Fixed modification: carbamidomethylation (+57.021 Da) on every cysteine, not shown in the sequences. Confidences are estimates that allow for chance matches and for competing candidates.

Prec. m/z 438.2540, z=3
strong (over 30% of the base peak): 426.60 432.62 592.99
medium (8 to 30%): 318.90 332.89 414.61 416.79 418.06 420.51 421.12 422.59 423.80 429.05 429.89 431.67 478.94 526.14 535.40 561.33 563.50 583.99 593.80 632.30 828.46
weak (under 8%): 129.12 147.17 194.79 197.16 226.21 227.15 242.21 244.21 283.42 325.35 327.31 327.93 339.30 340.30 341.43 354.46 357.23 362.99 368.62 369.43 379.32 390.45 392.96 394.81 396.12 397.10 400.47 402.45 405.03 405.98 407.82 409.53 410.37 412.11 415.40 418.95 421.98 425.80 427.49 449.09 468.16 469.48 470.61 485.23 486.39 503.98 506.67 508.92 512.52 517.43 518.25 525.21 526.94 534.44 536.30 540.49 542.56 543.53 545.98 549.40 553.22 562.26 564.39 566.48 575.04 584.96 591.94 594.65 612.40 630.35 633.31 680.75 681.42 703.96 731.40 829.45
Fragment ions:
  414.61 y(8)++
  478.94 y(9)++
  535.40 y(10)++ or b(10)++
  561.33 y(5)
  562.26 y(5) 13C
  583.99 b(11)++ or y(11)-H2O++
  592.99 y(11)++
  632.30 y(6)
  633.31 y(6) 13C
  681.42 b(6)
  828.46 y(8)
  829.45 y(8) 13C
Putative peptide: KDIKPVAESTPK
Posterior probability: 99%
Chemical formula: C58H101N15O19
Monoisotopic mass: 1311.7398 Da
Precursor error: +0.3 ppm
Intensity explained: 31%
Backbone bonds with an ion: 5 of 11
Neutral mass: 1311.740 Da

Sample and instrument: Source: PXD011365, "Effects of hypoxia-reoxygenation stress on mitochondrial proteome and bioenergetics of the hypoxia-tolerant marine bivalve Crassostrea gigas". The sample was sourced from Magallana gigas. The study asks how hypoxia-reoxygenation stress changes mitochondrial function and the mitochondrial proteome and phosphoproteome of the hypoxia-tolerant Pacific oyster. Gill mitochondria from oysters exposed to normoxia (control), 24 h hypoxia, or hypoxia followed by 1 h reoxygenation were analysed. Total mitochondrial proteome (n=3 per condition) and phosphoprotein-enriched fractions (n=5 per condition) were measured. Sample details: material: gill mitochondria; extract: phosphoprotein-enriched mitochondrial proteins. Proteolytic enzyme: trypsin. MS2 resolution: low (0.5 m/z tolerance).